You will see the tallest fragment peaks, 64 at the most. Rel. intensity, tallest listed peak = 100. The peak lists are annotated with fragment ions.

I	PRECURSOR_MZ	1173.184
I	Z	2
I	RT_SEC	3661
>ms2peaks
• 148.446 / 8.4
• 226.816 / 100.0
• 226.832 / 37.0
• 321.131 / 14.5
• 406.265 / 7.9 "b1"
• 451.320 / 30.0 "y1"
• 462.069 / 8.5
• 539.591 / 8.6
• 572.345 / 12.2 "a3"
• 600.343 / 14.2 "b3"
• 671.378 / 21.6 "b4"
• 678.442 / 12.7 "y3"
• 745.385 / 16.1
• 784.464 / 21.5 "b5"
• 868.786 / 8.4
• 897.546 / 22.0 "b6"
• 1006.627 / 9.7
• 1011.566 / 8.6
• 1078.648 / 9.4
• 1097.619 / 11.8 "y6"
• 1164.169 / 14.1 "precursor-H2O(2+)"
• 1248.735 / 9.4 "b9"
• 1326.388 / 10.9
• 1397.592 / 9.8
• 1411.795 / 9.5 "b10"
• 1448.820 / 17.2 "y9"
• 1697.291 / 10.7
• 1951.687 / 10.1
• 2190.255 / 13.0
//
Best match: (tmtpro)-TGHALLHTLYQQNLK(tmtpro)
Probability correct: 99%
Modifications: a TMTpro tag on the N-terminus and a TMTpro tag on K15 | Measured neutral mass: 2344.353 Da | Order taken from the database: G2-H3, H7-L9, N13-L14

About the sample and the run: Enzymatic digestion was performed using trypsin. Run on Orbitrap Fusion Lumos.